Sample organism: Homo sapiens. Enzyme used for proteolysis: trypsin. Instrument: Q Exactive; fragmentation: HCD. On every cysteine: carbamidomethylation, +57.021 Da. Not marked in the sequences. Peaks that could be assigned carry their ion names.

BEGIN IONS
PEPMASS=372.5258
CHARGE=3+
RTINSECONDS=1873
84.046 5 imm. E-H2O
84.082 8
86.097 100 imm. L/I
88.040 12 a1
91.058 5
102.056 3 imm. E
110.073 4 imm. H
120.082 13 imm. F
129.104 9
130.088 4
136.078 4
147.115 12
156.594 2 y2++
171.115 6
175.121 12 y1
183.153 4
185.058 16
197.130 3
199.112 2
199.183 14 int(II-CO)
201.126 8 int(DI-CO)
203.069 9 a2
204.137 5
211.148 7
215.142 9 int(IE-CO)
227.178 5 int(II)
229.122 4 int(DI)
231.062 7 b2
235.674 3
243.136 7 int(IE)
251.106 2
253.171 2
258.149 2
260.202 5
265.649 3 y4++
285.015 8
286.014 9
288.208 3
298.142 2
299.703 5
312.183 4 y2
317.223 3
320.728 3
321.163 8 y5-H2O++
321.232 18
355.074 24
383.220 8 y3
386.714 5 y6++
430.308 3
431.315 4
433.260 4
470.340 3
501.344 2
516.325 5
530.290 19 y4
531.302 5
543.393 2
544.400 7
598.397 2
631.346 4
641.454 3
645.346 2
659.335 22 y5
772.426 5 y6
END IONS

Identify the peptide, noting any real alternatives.
DDIIEFAHR (confidence 0.99)

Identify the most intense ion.
The peak at m/z 86.097 belongs to imm. L/I, i.e. the immonium ion of leucine or isoleucine.